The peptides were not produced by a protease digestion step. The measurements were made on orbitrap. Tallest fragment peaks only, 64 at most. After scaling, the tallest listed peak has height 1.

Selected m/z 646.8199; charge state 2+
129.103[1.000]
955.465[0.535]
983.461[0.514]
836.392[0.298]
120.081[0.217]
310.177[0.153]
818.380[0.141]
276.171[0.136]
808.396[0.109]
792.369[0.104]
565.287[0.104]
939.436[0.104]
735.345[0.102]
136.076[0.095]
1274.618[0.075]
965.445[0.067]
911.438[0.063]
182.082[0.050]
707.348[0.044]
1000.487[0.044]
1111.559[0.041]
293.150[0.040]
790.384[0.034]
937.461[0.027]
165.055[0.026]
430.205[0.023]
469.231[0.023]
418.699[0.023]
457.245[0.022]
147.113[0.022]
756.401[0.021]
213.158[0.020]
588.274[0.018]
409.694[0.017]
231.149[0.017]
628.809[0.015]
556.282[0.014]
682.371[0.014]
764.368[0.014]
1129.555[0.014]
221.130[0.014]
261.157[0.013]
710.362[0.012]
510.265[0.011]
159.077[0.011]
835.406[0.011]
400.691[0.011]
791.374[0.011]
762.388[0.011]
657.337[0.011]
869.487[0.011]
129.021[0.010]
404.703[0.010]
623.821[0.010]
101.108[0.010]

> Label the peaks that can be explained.
101.108: immonium K | 120.081: immonium F | 136.076: immonium Y | 159.077: b2 | 182.082: y1 | 276.171: int. FK | 293.150: y2-NH3 | 310.177: y2 | 409.694: b8-H2O^2+ | 418.699: b8^2+ | 430.205: b4 | 457.245: y3 | 556.282: b10^2+ | 588.274: b6 | 707.348: a7 | 735.345: b7 | 762.388: y6 | 808.396: a8 | 818.380: b8-H2O | 836.392: b8 | 955.465: a9 | 965.445: b9-H2O | 983.461: b9 | 1111.559: b10

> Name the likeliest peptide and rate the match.
GTDRTGFTFKY - 0.99

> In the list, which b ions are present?
b2, b4, b6, b7, b8, b9 and b10.